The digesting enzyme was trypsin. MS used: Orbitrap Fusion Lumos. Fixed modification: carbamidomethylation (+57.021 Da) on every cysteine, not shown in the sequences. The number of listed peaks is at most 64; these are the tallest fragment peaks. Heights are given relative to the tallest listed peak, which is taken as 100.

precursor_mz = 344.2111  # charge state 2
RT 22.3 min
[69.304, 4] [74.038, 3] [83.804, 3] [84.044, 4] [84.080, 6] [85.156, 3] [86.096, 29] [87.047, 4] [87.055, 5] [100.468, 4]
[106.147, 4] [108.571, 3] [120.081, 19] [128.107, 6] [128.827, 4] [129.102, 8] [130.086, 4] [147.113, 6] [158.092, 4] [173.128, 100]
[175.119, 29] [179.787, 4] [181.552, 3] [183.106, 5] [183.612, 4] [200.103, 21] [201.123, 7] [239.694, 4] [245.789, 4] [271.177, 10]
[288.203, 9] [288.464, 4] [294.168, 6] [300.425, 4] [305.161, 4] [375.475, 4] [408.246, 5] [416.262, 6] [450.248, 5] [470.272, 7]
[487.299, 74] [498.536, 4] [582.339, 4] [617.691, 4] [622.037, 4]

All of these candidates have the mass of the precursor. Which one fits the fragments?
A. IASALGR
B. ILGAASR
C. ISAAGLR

ISAAGLR (C).

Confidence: high
Interpreted peaks: 86.096 is imm(L/I), 158.092 is y(1)-NH3, 173.128 is a(2), 175.119 is y(1), 200.103 is internal AAG, 201.123 is b(2), 271.177 is y(2)-NH3, 288.203 is y(2), 416.262 is y(4), 470.272 is y(5)-NH3, 487.299 is y(5)